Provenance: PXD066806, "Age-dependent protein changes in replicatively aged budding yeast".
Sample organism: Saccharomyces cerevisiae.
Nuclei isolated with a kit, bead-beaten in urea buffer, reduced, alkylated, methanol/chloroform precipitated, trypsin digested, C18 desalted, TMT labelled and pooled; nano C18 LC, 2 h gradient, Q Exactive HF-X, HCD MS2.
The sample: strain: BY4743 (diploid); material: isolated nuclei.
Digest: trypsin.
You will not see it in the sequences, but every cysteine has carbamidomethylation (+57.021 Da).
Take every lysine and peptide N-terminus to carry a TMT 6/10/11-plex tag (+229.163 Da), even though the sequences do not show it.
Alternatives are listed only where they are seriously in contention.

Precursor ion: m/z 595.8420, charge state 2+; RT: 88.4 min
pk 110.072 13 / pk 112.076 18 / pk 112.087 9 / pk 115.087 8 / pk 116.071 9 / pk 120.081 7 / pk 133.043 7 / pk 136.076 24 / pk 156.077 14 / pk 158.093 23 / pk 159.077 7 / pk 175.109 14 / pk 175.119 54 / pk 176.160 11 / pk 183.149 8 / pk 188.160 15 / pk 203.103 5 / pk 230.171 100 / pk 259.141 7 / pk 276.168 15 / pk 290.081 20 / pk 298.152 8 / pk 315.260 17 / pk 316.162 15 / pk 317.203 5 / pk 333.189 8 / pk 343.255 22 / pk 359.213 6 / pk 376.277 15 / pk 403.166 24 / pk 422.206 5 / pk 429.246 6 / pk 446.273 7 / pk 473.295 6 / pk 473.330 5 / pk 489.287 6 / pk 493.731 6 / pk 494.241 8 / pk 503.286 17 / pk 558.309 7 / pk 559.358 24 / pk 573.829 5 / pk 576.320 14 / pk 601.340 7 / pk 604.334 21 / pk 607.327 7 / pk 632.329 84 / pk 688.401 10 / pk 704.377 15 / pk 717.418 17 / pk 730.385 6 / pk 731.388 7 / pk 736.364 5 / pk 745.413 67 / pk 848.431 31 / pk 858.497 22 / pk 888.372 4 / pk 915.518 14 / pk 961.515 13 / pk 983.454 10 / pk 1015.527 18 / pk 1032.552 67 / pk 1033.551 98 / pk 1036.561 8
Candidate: LCELIGTR, confident
Modifications: only the fixed ones | Formula: C48[13C]4H92N13[15N]O15S | Monoisotopic mass: 1189.6692 Da | Mass error: +0.2 ppm | Explained intensity: 56% | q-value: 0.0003 | Protein: Hexokinase-1 (HXK1, P04806) | Position in protein: 384-391
Assigned peaks: 112.09 is R-NH3 immonium, 133.04 is C(cam) immonium, 158.09 is y1-NH3, 159.08 is int GT, 175.12 is y1, 230.17 is tag ion, 259.14 is y2-NH3, 276.17 is y2, 290.08 is int CE, 315.26 is a1, 316.16 is y3-NH3, 333.19 is y3, 343.26 is b1, 403.17 is int CEL, 429.25 is y4-NH3, 446.27 is y4, 503.29 is b2, 559.36 is y5, 604.33 is a3, 632.33 is b3, 688.40 is y6, 717.42 is a4, 745.41 is b4, 848.43 is y7, 858.50 is b5, 915.52 is b6